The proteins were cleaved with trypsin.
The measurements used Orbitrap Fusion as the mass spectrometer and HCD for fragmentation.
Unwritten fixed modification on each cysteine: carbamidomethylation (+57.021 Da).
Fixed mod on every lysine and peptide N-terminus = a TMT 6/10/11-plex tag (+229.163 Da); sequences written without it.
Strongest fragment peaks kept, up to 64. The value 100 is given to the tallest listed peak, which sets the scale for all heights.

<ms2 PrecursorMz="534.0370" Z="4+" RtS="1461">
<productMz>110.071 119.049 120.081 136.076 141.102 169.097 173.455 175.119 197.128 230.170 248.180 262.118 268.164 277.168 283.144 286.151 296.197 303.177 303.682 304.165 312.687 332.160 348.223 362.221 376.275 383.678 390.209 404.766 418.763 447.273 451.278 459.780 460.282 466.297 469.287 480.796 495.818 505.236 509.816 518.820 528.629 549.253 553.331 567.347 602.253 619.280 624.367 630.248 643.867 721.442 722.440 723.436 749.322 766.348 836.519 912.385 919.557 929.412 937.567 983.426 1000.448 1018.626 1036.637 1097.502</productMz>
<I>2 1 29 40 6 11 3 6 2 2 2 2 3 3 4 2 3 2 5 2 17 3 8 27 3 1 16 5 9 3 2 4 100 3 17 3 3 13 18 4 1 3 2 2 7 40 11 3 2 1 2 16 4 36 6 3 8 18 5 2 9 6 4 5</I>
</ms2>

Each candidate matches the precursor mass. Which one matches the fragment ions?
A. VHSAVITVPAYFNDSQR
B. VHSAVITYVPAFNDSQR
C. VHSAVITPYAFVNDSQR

Candidate A, VHSAVITVPAYFNDSQR. Matched b and y fragment ions: 25 for A, 18 for B and 16 for C.

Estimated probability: 0.99
Marked peaks: {"immonium H": 110.071, "immonium F": 120.081, "immonium Y": 136.076, "internal PA-CO": 141.102, "internal PA": 169.097, "y(1)": 175.119, "internal VP": 197.128, "cleaved tag": 230.170, "internal FN": 262.118, "b(3)-H2O++": 268.164, "b(3)++": 277.168, "y(2)-NH3": 286.151, "y(2)": 303.177, "b(4)-H2O++": 303.682, "b(4)++": 312.687, "internal PAY": 332.160, "b(5)++": 362.221, "y(6)++": 383.678, "y(3)": 390.209, "b(6)++": 418.763, "b(7)-H2O++": 460.282, "b(2)": 466.297, "b(7)++": 469.287, "y(4)": 505.236, "b(8)-H2O++": 509.816, "b(8)++": 518.820, "y(9)++": 549.253, "b(3)": 553.331, "b(9)++": 567.347, "y(5)-NH3": 602.253, "y(5)": 619.280, "b(4)": 624.367, "b(5)": 723.436, "y(6)-NH3": 749.322, "y(6)": 766.348, "b(6)": 836.519, "y(7)-NH3": 912.385, "b(7)-H2O": 919.557, "y(7)": 929.412, "b(7)": 937.567, "y(8)-NH3": 983.426, "y(8)": 1000.448, "b(8)-H2O": 1018.626, "b(8)": 1036.637, "y(9)": 1097.502}